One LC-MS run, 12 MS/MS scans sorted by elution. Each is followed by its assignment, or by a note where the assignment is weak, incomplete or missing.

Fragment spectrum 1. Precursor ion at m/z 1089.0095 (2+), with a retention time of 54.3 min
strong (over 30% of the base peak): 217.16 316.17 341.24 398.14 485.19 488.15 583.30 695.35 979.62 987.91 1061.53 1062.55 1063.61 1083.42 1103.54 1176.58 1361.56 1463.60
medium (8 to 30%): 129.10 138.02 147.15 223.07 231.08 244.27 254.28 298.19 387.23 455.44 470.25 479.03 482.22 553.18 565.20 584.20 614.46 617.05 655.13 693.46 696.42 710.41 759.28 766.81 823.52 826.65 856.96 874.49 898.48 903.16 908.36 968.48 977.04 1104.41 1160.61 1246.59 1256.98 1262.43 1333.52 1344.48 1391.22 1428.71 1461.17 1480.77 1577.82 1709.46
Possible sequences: {"TDVATLNTSNGPSGS[Phospho]PISGPPK": "90%", "TDVATLNTSNGPS[Phospho]GSPISGPPK": "10%"}
The peaks do not settle the modification site.
Observed mass: 2176.004 Da
Ion assignments for the first candidate: y1-H2O (129.10) | y1 (147.15) | b2 (217.16) | y2 (244.27) | b3-H2O (298.19) | b3 (316.17) | y3 (341.24) | b4 (387.23) | y4 (398.14) | b5-H2O (470.25) | y5 (485.19) | b5 (488.15) | b6-H2O (583.30) | b6-H2O iso1 (584.20) | y7 (695.35) | b9 (903.16) | y10-H3PO4 (908.36) | y12-H3PO4 (1062.55) | y12-H3PO4 iso1 (1063.61) | y11 (1103.54) | y11 iso1 (1104.41) | y12 (1160.61) | y13-H3PO4 (1176.58) | y14-NH3 (1344.48) | y14 (1361.56)

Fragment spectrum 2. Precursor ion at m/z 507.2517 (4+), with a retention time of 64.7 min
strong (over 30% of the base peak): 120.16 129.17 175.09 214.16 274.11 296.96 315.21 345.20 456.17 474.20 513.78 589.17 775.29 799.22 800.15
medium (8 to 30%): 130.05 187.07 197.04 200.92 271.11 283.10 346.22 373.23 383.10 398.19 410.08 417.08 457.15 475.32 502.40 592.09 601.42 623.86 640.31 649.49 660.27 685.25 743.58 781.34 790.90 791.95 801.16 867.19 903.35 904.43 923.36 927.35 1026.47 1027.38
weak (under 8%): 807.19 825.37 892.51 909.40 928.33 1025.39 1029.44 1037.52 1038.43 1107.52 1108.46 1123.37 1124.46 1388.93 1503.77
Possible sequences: {"VNTIPGFDGVVKDADEAVR and an aluminium ion in place of three protons (+23.958 Da), position not fixed by the fragments": "90%"}
Observed mass: 2024.978 Da
Ion assignments: F immonium (120.16) | y1 (175.09) | b2-NH3 (197.04) | b2 (214.16) | y2 (274.11) | b3 (315.21) | y3 (345.20) | y4-H2O (456.17) | y4 (474.20) | y4 iso1 (475.32) | y9^2+ (513.78) | y5 (589.17) | y11^2+ (592.09) | y12-H2O^2+ (640.31) | y12^2+ (649.49) | y6 (660.27) | y7-H2O (781.34) | y15-H2O^2+ (790.90) | y7 (799.22) | y15^2+ (800.15) | y8-H2O (909.40) | y8 (927.35) | y8 iso1 (928.33) | y9 (1026.47) | y10-H2O (1107.52)

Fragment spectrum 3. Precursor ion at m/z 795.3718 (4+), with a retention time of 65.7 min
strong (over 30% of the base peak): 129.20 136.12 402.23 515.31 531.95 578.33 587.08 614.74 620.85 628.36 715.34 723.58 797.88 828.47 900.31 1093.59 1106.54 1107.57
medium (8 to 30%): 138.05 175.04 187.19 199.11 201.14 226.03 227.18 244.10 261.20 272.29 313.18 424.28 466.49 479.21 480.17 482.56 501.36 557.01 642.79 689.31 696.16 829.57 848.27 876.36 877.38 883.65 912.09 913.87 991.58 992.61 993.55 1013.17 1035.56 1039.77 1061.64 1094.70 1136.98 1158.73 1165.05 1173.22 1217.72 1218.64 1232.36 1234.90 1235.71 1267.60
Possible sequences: {"VGTRCCTKPESERM[Oxidation]PC[Trioxidation]TEDYLSLILNR": "25%", "VGTRC[Trioxidation]CTKPESERM[Oxidation]PCTEDYLSLILNR": "5%", "VGTRCC[Trioxidation]TKPESERM[Oxidation]PCTEDYLSLILNR": "5%"}
The peaks do not settle the modification site.
Observed mass: 3177.458 Da
Ion assignments for the first candidate: a2 (129.20) | Y immonium (136.12) | y1 (175.04) | y3 (402.23) | y4 (515.31) | y5 (628.36) | y6 (715.34) | b14^2+ (797.88) | y7 (828.47) | y7 iso1 (829.57) | y8 (991.58) | y8 iso1 (992.61) | y9 (1106.54) | y9 iso1 (1107.57) | b21^2+ (1232.36) | y10 (1235.71)

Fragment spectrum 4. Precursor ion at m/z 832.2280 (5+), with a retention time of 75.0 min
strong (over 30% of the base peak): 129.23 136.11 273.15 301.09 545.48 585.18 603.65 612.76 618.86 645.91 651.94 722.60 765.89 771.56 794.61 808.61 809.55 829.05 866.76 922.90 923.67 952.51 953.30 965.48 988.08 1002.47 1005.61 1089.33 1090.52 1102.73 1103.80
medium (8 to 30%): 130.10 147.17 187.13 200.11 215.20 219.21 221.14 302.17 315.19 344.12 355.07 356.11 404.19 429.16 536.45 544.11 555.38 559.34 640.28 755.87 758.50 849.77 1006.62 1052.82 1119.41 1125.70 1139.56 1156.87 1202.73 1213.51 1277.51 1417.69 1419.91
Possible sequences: {"HYFIEVNSRLQVEHTVTEEITDVDLVHAQIHVAEGK at M+1": "85%"}
Observed mass: 4156.104 Da (M+1 peak)
Ion assignments: Y immonium (136.11) | y1 (147.17) | y2-NH3 (187.13) | a2 (273.15) | b2 (301.09) | y3-H2O (315.19) | y4 (404.19) | y10^2+ (545.48) | y6 (640.28) | y14^2+ (758.50) | b19^3+ (771.56) | b13^2+ (808.61) | y9 (952.51) | y10 (1089.33) | y20^2+ (1102.73) | b19^2+ (1156.87) | y22^2+ (1202.73) | b20^2+ (1213.51)

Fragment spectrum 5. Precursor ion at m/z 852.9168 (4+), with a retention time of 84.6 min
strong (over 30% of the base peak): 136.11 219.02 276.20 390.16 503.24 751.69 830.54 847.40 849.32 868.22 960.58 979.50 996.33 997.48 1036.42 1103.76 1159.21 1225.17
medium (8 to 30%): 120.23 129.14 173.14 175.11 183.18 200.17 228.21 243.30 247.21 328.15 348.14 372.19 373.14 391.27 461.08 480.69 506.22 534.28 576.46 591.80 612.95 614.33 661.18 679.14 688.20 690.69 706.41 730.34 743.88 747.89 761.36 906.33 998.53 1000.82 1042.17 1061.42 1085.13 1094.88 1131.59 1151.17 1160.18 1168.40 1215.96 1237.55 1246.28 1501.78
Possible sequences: {"AQQVWYAIIESQTETGTPYMLYKDACNRK at M+1": "90%"}
Observed mass: 3407.638 Da (M+1 peak)
Ion assignments: y1-H2O (129.14) | Y immonium (136.11) | b2-NH3 (183.18) | b2 (200.17) | b3 (328.15) | y4-NH3 (503.24) | y6 (706.41) | y12^2+ (751.69) | y14^2+ (830.54) | b7 (847.40) | b8 (960.58) | y17^2+ (996.33) | y19^2+ (1103.76) | y20-H2O^2+ (1159.21) | y20^2+ (1168.40) | y12 (1501.78)

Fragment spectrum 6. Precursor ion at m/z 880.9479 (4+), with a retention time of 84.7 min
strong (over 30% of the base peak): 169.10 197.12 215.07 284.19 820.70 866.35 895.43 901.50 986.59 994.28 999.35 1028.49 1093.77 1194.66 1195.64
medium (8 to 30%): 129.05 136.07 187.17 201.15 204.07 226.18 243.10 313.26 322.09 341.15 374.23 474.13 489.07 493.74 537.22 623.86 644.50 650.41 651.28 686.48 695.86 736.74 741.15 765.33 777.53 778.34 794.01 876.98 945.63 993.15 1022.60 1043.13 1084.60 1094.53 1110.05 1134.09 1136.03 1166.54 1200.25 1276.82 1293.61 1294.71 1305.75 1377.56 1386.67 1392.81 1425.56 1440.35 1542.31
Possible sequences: {"Q[Deamidated]LPVSPQNTVSVRCDEDKMVVTVQTDLYGIGK": "85%"}
Observed mass: 3519.762 Da
Ion assignments: y1-H2O (129.05) | Y immonium (136.07) | y2-NH3 (187.17) | y2 (204.07) | a2 (215.07) | b2 (243.10) | b3-H2O (322.09) | y4 (374.23) | y5 (537.22) | y6 (650.41) | y7 (765.33) | y8 (866.35) | y9 (994.28) | b18^2+ or y27^3+ (999.35) | y28^3+ (1028.49) | y10 or y30^3+ (1093.77) | y20^2+ (1136.03) | y11 (1194.66) | y11 iso1 (1195.64) | y12 (1293.61) | y13 (1392.81)

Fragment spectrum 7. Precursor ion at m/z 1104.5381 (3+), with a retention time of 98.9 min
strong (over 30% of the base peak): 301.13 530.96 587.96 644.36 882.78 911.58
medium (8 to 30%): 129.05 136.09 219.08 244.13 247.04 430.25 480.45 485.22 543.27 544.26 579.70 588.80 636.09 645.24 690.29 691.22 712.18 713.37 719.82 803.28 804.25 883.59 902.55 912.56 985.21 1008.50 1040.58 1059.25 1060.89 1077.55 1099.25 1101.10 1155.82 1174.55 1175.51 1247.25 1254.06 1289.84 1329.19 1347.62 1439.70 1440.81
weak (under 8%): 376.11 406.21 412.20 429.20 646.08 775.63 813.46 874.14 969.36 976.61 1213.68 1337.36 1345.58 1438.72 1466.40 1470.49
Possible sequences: {"VFEEYKDFGTQFGPVEC[Trioxidation]LNTRLFLEGPK": "85%"}
Observed mass: 3310.592 Da
Ion assignments: y1-H2O (129.05) | Y immonium (136.09) | a2 (219.08) | y2 (244.13) | b2 (247.04) | y3 (301.13) | b3 (376.11) | y4-H2O (412.20) | y4 (430.25) | y8^2+ (480.45) | y9^2+ (530.96) | y5 (543.27) | y10^2+ (587.96) | y11^2+ (644.36) | y6 (690.29) | y12^2+ (719.82) | y7 (803.28) | y7 iso1 (804.25) | y15^2+ (882.78) | y19^2+ (1099.25) | y10 (1174.55) | y10 iso1 (1175.51) | y12 (1438.72)

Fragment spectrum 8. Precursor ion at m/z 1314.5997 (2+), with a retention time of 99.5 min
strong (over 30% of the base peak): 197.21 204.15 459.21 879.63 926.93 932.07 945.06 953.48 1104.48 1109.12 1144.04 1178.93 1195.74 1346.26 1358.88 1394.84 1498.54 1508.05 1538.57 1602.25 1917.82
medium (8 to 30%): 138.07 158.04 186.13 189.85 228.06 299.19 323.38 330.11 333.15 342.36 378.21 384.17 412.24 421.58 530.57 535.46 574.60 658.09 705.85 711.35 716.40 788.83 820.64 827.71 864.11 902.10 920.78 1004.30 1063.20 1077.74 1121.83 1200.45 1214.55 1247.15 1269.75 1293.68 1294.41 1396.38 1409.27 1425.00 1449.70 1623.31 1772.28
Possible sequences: {"KVLAPDMFTESDDMFAAYFDSAR at M+1": "45%"}
Observed mass: 2627.185 Da (M+1 peak)
Ion assignments: y1-NH3 (158.04) | b2 or y2-H2O (228.06) | b3-H2O (323.38) | y3 (333.15) | a4 (384.17) | b4 (412.24) | a10 (1104.48) | y20^2+ (1144.04) | y21^2+ (1200.45) | y11 (1293.68) | b13 (1449.70)

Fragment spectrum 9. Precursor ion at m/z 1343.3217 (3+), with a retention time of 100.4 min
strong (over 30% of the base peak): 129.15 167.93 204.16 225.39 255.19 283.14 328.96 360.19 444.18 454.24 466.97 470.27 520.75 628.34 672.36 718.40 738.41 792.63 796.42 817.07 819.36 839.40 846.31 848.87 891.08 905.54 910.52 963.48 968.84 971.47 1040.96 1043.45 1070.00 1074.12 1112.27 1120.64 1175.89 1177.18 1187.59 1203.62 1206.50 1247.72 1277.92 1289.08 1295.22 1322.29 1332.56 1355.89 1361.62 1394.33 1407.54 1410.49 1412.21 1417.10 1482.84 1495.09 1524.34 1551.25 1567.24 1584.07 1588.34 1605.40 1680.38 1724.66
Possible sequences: {"LQTEFAESGQ[Deamidated]LIGVDLNTGEPMISSEAGIWDNYSVKK": "40%", "LQTEFAESGQLIGVDLN[Deamidated]TGEPMISSEAGIWDNYSVKK": "10%"}
The peaks do not settle the modification site.
Observed mass: 4026.943 Da
Ion assignments for the first candidate: y1-H2O (129.15) | y6 (738.41) | b7 (819.36) | b9 (963.48) | y23^2+ (1277.92) | y25^2+ (1355.89) | b27^2+ (1410.49) | y26^2+ (1412.21) | b29^2+ (1495.09) | b30^2+ (1588.34) | y30^2+ (1605.40)

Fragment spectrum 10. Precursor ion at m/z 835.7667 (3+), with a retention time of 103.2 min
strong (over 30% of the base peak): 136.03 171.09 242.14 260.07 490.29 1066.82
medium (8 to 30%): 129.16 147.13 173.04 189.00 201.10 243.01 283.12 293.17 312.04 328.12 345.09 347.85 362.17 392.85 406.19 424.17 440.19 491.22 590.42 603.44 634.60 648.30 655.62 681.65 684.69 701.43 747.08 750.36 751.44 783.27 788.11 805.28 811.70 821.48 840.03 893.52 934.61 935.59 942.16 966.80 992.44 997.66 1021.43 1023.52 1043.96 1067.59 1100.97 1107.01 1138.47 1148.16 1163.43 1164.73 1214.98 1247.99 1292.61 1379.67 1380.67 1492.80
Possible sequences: {"STAISLFYELSEN[Deamidated]DLAFIKQSK": "45%", "STAISLFYELSENDLAFIKQSK at M+1": "20%"}
Deamidation and a 13C precursor both add about 1 Da.
Observed mass: 2504.278 Da
Ion assignments for the first candidate: y1-H2O (129.16) | Y immonium (136.03) | y1 (147.13) | b2-H2O (171.09) | b2 (189.00) | b3-H2O (242.14) | b3 (260.07) | y3 (362.17) | y4 (490.29) | y4 iso1 (491.22) | y5 (603.44) | y6 (750.36) | y7 (821.48) | y15^2+ (893.52) | y8 (934.61) | y17^2+ (1023.52) | y18^2+ (1066.82) | y10 (1164.73) | y12 (1380.67)

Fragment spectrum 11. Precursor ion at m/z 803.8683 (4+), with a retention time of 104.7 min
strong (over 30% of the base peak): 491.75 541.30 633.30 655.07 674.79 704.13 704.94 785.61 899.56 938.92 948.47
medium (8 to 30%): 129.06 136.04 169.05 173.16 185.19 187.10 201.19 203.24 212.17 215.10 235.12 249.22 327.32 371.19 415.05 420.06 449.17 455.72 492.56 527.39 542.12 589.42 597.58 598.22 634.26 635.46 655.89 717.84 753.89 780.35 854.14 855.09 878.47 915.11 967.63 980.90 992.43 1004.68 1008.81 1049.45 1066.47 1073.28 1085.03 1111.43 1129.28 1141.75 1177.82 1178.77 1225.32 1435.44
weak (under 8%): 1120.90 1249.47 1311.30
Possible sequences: {"REEAFPHDVINVLADAPNPDDPEDFPALA with a calcium ion in place of two protons (+37.947 Da) (unlocalised)": "40%"}
Observed mass: 3211.444 Da
Ion assignments: a1 (129.06) | y2-H2O (185.19) | y2 (203.24) | y4 (371.19) | b3 (415.05) | b8^2+ (491.75) | b9^2+ (541.30) | y6 or b5 (633.30) | b11^2+ (655.07) | b12^2+ (704.13) | b15^2+ (854.14) | b25^3+ (948.47) | y13 (1435.44)

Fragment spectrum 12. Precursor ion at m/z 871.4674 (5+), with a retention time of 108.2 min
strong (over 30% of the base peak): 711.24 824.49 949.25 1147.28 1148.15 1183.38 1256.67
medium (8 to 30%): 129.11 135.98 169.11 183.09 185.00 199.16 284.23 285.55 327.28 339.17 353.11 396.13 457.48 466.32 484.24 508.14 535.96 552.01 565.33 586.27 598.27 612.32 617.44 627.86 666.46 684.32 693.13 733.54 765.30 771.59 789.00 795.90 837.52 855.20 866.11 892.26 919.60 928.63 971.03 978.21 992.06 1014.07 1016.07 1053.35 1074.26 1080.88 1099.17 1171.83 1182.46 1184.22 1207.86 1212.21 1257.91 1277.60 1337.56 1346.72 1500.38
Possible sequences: {"LAGLEQVIPSLGQNSGNYFAPIQFEERADKVDILEILHK at M+1": "85%"}
Observed mass: 4352.301 Da (M+1 peak)
Ion assignments: y1-H2O (129.11) | Y immonium (135.98) | b2 (185.00) | y3^2+ (199.16) | y2 (284.23) | a4 (327.28) | b5-H2O (466.32) | b5 (484.24) | b6 (612.32) | b7 (711.24) | y19^3+ (765.30) | y20^3+ (789.00) | b8 (824.49) | y22^3+ (892.26) | y24^3+ (949.25) | y16^2+ or y25^3+ (978.21) | y19^2+ (1147.28) | y10 (1207.86) | y21^2+ (1256.67) | b25^2+ or y22^2+ (1337.56)

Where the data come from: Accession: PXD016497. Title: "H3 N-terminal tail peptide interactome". Taxon: Xenopus laevis. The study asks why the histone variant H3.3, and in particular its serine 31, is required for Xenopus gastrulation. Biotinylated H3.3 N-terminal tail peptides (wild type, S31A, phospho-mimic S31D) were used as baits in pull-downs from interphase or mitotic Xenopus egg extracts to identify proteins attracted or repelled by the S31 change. Streptavidin beads carrying biotinylated H3.3 tail peptides incubated with interphase or mitotic egg extracts, washed, on-bead trypsin/LysC digestion, C18 StageTip desalting; RSLCnano nanoLC coupled to an Orbitrap Fusion Tribrid; Sequest HF search (Proteome Discoverer). Experimental condition: material: egg extract; extract: biotinylated H3.3 N-terminal tail peptide pull-down, streptavidin beads. Proteolysis was carried out with trypsin. How were the ions fragmented? By HCD. Low-resolution MS/MS; allow 0.5 m/z on fragment masses.